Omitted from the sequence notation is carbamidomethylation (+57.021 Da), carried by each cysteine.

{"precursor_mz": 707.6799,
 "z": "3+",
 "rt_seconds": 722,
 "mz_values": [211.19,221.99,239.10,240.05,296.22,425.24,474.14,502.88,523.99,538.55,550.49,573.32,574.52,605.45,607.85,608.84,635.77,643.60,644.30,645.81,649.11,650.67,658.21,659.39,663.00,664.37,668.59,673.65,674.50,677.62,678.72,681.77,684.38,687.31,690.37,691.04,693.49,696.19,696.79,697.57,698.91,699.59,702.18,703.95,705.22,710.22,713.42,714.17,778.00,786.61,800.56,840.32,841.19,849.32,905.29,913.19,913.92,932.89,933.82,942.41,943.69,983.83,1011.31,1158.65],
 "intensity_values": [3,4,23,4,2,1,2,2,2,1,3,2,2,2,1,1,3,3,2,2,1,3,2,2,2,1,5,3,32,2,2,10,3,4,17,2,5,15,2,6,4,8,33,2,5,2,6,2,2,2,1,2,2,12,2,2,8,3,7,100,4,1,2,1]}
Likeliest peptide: THGEVRLQSGTNKYCSQR (0.90)
Chemical formula: C86H141N31O30S | Monoisotopic mass: 2120.0181 Da | Matched intensity: 39% | Backbone bonds with an ion: 5 of 17 | From protein: Protein unc-87 (unc-87, P37806) | Neutral mass: 2120.018 Da
Matched peaks: 550.49 (y4), 713.42 (y5), 849.32 (y14^2), 942.41 (y16^2), 239.10 (b2), 296.22 (b3), 705.22 (b13^2), 211.19 (a2)

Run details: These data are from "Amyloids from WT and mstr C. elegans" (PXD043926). Source organism: Caenorhabditis elegans. Sample details: strain: N2; genotype: wild type; material: whole worms; time: young adult; extract: amyloid enrichment (water-recovered, NaCl-precipitated insoluble fraction). Digestion was done with trypsin. How were the spectra acquired? On Orbitrap Fusion Lumos, using HCD. Fragment tolerance: 0.5 m/z.